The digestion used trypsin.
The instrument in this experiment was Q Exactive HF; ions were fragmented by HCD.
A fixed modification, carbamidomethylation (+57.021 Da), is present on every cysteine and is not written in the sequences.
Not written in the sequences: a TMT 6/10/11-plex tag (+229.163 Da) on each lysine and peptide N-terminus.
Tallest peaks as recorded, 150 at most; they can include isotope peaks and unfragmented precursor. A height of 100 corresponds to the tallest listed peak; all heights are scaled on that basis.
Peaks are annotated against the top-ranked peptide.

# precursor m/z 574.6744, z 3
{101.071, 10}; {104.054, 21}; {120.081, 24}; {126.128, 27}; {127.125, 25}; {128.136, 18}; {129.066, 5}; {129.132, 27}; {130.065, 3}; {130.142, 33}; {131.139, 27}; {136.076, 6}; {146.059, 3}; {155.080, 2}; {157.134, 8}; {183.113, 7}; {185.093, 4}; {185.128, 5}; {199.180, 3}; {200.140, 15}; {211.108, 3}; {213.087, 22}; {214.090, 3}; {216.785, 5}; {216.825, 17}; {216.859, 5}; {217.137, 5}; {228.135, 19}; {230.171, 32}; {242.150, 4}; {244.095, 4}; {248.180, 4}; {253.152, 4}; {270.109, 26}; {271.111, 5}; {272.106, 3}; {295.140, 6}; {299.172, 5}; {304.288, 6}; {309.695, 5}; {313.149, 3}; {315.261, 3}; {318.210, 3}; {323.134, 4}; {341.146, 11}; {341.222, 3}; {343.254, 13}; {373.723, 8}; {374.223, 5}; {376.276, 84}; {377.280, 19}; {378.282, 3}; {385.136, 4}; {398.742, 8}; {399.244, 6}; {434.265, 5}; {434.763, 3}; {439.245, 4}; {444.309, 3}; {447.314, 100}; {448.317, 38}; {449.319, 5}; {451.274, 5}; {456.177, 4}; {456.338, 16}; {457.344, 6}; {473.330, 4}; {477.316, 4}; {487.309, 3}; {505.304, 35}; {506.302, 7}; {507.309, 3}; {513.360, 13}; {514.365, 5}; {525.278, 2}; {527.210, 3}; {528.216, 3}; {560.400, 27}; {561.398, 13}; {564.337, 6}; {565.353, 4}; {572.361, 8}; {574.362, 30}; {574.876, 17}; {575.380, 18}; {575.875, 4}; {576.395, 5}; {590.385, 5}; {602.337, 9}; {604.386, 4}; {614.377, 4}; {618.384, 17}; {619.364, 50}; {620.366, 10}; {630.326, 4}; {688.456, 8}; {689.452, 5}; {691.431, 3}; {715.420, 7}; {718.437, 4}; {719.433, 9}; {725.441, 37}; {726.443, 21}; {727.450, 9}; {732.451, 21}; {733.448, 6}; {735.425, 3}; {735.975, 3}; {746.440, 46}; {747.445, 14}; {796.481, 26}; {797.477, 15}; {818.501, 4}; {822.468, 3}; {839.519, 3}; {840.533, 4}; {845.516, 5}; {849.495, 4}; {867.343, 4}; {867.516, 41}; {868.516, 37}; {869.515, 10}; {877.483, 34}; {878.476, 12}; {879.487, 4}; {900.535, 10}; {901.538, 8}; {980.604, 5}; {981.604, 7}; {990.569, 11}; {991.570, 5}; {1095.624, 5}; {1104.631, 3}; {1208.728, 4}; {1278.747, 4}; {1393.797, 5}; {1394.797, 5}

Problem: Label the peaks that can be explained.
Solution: 101.071 -> immonium Q, 104.054 -> immonium M, 120.081 -> immonium F, 126.128 -> tag reporter, 127.125 -> tag reporter, 128.136 -> tag reporter, 129.132 -> tag reporter, 130.142 -> tag reporter, 131.139 -> tag reporter, 230.171 -> intact tag, 341.222 -> internal-LLN, 376.276 -> y1, 377.280 -> y1 isotope, 378.282 -> y1 2nd isotope, 487.309 -> y2-H2O, 505.304 -> b2, 590.385 -> a3, 602.337 -> y3-NH3, 618.384 -> b3, 619.364 -> y3, 620.366 -> y3 isotope, 715.420 -> y4-NH3, 732.451 -> y4, 733.448 -> y4 isotope, 746.440 -> b4, 747.445 -> b4 isotope, 877.483 -> b5, 990.569 -> b6, 991.570 -> b6 isotope, 1104.631 -> y7

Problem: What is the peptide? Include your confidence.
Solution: FQIQMLLNEK - very high, 99%
Looks chimeric with: LLGPDAAINLADPDGALAK (4+), giving 447.314 -> y2, 456.338 -> b2, 513.360 -> b3, 560.400 -> y3, 688.456 -> y5, 725.441 -> b5, 796.481 -> b6, 867.516 -> b7, 900.535 -> y7, 980.604 -> b8, 1393.797 -> b12